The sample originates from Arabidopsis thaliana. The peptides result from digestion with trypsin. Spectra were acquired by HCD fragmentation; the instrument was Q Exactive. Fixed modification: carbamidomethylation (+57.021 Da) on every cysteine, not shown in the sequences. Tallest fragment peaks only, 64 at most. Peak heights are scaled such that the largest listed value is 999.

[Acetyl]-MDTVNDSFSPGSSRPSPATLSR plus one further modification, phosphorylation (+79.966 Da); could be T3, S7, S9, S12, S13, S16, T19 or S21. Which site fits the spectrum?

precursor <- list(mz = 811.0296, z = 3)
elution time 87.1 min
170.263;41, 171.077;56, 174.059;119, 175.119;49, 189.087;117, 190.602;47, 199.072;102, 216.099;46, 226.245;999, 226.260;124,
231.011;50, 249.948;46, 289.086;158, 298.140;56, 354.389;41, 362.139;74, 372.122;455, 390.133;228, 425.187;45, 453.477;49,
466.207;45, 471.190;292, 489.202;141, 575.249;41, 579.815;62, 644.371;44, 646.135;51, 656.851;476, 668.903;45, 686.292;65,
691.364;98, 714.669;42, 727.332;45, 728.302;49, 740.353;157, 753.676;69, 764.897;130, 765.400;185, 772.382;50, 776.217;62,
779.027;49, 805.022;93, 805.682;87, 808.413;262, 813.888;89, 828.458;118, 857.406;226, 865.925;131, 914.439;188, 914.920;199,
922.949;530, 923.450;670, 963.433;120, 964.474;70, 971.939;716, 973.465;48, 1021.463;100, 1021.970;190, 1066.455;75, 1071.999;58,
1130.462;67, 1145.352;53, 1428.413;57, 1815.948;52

site: S9 | peptide: [Acetyl]-MDTVNDSFS[Phospho]PGSSRPSPATLSR. The site that agrees with y14++ at 740.353 and y15++ at 813.888 is S9 and not S7. Ion evidence (y11++ at 579.815 and y13++ at 656.851) fits S9, not S12. y11++ at 579.815 and y13++ at 656.851 can be explained by S9 but not by S13.

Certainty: very high, 99%
Assignments: 174.059 = b1+; 175.119 = y1+; 289.086 = b2+; 362.139 = a3+; 372.122 = b3-H2O+; 390.133 = b3+; 471.190 = b4-H2O+; 489.202 = b4+; 579.815 = y11++; 644.371 = y6+; 656.851 = y13++; 691.364 = y14-H3PO4++; 740.353 = y14++; 764.897 = y15-H3PO4++; 765.400 = y15-H3PO4++ isotope; 805.022 = precursor-H2O+++; 808.413 = y16-H3PO4++; 813.888 = y15++; 828.458 = y8+; 857.406 = y16++; 865.925 = y17-H3PO4++; 914.920 = y17++; 922.949 = y18-H3PO4++; 923.450 = y18-H3PO4++ isotope; 963.433 = y18-NH3++; 971.939 = y18++; 1021.463 = y19++; 1021.970 = y19++ isotope; 1071.999 = y20++